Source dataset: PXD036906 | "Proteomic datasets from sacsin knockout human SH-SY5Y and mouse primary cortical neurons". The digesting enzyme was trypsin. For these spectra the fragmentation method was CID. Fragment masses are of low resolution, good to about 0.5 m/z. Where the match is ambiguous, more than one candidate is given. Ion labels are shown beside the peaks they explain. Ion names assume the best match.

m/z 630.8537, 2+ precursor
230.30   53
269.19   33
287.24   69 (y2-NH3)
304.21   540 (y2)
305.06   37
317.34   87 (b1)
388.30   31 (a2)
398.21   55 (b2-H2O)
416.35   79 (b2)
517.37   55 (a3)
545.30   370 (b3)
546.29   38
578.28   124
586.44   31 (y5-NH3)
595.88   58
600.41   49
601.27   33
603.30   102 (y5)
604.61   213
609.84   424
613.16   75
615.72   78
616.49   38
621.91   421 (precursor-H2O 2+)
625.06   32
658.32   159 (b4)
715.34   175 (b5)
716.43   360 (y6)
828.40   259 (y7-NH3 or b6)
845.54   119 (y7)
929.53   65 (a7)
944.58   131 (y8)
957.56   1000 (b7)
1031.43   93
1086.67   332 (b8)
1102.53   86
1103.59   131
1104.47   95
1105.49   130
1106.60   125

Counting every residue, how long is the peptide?
9 residues long.

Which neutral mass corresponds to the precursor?
It comes to 1259.693 Da, via (m/z − 1.00728) × 2.

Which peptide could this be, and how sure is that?
(tmt)-SVELGLEER (confidence 99%)

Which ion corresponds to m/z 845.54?
Ion y7 is the peak at m/z 845.54: the last 7 residues (ELGLEER), charge 1+.